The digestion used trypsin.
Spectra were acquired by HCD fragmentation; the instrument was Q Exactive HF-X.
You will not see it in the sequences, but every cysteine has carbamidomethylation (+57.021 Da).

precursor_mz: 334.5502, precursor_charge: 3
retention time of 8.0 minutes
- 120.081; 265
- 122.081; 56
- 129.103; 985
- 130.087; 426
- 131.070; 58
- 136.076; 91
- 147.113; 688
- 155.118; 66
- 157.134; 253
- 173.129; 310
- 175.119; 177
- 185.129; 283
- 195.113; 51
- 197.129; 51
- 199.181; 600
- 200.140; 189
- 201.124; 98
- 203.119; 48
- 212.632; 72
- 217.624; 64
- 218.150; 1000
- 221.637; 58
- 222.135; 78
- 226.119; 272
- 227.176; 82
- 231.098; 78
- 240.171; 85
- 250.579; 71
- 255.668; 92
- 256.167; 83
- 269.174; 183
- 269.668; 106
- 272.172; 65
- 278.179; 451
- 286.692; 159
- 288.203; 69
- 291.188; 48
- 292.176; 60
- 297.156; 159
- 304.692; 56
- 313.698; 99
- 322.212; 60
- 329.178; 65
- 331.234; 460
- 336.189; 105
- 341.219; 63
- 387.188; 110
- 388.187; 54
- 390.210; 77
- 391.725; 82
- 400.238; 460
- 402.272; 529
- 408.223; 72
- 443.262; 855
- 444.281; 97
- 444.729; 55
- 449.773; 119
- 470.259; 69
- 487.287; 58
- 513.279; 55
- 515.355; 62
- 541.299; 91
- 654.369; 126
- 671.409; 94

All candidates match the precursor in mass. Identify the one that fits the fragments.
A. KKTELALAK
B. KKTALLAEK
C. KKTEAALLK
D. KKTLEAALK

Select A (KKTELALAK). Matched b and y ions per candidate: 8 for A, 2 for B, 4 for C and 5 for D.

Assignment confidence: 99%
Assigned peaks: y1 +K 147.113, y2 +A 218.150, y3 +L 331.234, y4 +A 402.272, y5 +L 515.355, b2++ +KK 129.103, b4 +TE 487.287, b6 +LA 671.409, y1-NH3 130.087, y2-H2O 200.140, y2-NH3 201.124, y6-H2O++ 313.698, b2-NH3 240.171, b3-NH3 341.219, b4-NH3 470.259, b5-NH3++ 292.176, internal ALA 256.167